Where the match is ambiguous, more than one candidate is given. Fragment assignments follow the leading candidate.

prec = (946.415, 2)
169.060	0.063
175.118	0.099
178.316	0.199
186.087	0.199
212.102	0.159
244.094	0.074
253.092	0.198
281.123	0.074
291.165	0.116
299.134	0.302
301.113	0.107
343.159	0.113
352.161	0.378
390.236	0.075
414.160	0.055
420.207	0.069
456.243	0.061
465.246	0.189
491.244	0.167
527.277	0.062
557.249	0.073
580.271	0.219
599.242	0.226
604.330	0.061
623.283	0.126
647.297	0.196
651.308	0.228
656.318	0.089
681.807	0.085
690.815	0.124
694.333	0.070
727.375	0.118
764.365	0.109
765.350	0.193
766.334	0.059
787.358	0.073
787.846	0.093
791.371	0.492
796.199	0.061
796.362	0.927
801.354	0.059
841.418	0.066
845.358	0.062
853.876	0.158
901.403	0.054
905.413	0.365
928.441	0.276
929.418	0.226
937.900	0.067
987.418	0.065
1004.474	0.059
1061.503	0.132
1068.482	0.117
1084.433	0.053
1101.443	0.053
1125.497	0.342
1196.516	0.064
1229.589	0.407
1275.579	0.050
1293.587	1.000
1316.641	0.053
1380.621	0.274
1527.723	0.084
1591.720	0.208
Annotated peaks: b2-NH3 169.060, y1 175.118, b2 186.087, internal PN 212.102, internal PNS-H2O 281.123, internal PNS 299.134, b3 301.113, internal DPNS 414.160, b6 599.242, y5 623.283, y12++ 647.297, y13-H2O++ 681.807, y13++ 690.815, y7-CH4SO 727.375, y15-CH4SO++ 764.365, y15-H2O++ 787.358, y15-NH3++ 787.846, y7 791.371, y15++ 796.362, y8-CH4SO 841.418, y16-NH3++ 845.358, y16++ 853.876, y8 905.413, prec-NH3++ 937.900, b10 987.418, y9-CH4SO 1004.474, y10-CH4SO 1061.503, y9 1068.482, b11-NH3 1084.433, y10 1125.497, y12-CH4SO 1229.589, y12-H2O 1275.579, y12 1293.587, y13 1380.621, y15-CH4SO 1527.723, y15 1591.720
Candidates:
1. NADPNSPAGYNPASM[Oxidation]VDR [0.99]
Mods: oxidation on M15; Chemical formula: C77H118N24O30S; Monoisotopic mass: 1890.8166 Da; Bonds covered: 10 of 17; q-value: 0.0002

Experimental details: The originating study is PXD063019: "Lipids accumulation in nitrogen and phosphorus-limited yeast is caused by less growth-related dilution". Species listed for the study: Yarrowia lipolytica and Rhodotorula toruloides. Enzyme used for proteolysis: trypsin. The spectra were recorded with HCD fragmentation.